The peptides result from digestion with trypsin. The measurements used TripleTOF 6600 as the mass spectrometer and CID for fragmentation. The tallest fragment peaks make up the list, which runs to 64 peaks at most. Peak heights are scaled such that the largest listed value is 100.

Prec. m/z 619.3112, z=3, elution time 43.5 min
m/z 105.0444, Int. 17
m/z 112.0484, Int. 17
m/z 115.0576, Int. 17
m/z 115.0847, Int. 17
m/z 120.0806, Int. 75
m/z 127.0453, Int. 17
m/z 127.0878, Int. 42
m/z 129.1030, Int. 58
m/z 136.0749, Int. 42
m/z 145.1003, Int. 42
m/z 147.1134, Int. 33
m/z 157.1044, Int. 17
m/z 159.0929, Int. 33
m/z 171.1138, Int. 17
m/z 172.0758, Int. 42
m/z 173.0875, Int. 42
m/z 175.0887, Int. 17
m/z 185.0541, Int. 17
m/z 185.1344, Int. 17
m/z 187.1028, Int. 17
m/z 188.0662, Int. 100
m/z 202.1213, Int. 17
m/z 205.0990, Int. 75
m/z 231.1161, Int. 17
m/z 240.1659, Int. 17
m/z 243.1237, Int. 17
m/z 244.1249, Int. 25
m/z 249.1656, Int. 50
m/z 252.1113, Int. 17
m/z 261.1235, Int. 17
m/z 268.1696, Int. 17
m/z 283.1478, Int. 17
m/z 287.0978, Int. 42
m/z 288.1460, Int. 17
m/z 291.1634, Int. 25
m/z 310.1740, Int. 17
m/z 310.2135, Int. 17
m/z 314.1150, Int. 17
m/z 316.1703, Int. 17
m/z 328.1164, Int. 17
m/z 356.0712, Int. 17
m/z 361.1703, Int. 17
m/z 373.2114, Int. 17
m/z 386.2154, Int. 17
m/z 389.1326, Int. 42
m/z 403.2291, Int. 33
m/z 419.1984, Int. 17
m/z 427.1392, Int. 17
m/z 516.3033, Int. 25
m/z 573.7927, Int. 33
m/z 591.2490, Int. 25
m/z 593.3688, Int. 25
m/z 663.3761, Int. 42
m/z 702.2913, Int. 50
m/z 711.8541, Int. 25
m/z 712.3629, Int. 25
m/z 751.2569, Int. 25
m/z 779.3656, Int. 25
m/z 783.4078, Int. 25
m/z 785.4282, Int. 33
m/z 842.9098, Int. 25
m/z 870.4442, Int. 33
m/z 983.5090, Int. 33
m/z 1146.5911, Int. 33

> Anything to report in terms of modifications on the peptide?
None to report.

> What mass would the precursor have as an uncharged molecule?
Multiplying (m/z − 1.00728) by 3 gives a neutral mass of 1854.912 Da.

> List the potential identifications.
{"GNDFYLYLSHNQLSGK": "firm, 99%"}

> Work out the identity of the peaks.
120.0806,immonium F
129.1030,y1-H2O
136.0749,immonium Y
287.0978,b3
147.1134,y1
573.7927,y10 2+
870.4442,y8
983.5090,y9
1146.5911,y10
291.1634,y3
783.4078,y7
842.9098,y14 2+

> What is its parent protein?
Leucine-rich repeat-containing N-terminal plant-type domain-containing protein (G4B88_012294, A0A7J6I653), residues 195 to 210; number of other genes with the same peptide: 3.

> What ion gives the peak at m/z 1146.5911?
At m/z 1146.5911: y10, corresponding to the last 10 residues (YLSHNQLSGK), charge 1+.

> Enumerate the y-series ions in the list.
y1, y3, y7, y8, y9, y10 and y14.

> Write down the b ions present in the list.
b3.